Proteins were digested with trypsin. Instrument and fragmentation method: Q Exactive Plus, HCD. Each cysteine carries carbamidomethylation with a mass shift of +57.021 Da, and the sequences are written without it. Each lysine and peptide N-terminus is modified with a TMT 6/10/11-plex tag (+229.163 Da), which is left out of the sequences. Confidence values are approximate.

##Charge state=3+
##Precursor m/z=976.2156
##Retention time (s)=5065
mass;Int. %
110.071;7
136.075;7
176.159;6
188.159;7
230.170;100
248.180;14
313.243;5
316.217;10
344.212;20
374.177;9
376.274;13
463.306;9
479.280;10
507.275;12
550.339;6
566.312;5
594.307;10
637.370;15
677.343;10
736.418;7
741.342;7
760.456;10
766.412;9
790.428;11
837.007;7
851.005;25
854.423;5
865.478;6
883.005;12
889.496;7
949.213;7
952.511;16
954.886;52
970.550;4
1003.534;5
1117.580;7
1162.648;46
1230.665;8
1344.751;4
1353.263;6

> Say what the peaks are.
tag ion: 230.170
p-CH4SO 3+: 954.886
y9: 1162.648
b1: 344.212
y7: 952.511
y4: 637.370
y1: 376.274
b11 2+: 883.005
b2: 507.275
b5-CH4SO: 790.428
b3: 594.307
b4-CH4SO: 677.343
a1: 316.217
y10 2+: 760.456
a2: 479.280
y2: 463.306
y5: 766.412
b9-CH4SO: 1230.665
b4: 741.342
b6-CH4SO: 889.496
b8-CH4SO: 1117.580
imm Y: 136.075
y3: 550.339
y6: 865.478
b7-CH4SO: 1003.534
a3: 566.312
b5: 854.423
p-NH3 3+: 970.550

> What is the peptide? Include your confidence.
NYSM[Oxidation]IVNNLLKPISVESSSK
P(correct): 0.99